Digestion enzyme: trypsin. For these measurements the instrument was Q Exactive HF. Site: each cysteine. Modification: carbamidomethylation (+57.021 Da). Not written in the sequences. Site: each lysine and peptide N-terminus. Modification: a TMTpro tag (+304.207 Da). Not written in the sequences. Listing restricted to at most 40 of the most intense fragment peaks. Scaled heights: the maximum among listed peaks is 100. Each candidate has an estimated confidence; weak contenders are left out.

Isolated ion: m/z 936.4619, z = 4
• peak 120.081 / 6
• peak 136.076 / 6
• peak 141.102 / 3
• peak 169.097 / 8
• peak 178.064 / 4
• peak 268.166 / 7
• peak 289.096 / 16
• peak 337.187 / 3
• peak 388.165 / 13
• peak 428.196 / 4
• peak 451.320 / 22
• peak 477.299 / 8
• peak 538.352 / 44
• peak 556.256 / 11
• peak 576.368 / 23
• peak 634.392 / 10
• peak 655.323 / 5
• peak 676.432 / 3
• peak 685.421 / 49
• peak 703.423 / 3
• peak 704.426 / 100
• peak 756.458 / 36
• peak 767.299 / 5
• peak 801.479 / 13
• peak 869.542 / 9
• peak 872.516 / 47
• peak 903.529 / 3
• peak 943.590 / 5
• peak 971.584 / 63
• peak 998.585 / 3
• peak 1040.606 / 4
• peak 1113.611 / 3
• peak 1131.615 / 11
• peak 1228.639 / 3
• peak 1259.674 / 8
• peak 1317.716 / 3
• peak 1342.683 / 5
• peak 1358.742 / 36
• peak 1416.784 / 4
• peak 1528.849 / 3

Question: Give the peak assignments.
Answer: y1 +K (451.320); y2 +S (538.352); y3 +F (685.421); y4 +A (756.458); y5 +L (869.542); y6 +E (998.585); y7 +D (1113.611); y8 +D (1228.639); y9 +N (1342.683); b2 +TA (477.299); b3 +V (576.368); b4 +Q (704.426); b5 +P (801.479); b6 +A (872.516); b7 +V (971.584); b8 +C (1131.615); b9 +Q (1259.674); b10 +V (1358.742); b12 +IG (1528.849); a4 (676.432); a7 (943.590); int. PA-CO (141.102); int. PA (169.097); int. PAV (268.166); int. CQ (289.096); int. VCQ (388.165); int. PAVC (428.196); int. PAVCQ (556.256); int. PAVCQV (655.323); immonium F (120.081); immonium Y (136.076)

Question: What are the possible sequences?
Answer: TAVQPAVCQVIGMYDYTAQNDDELAFSK
Chance of being right: 90%

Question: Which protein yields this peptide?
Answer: Intersectin-1 (Itsn1, Q9WVE9), residues 1143 to 1170.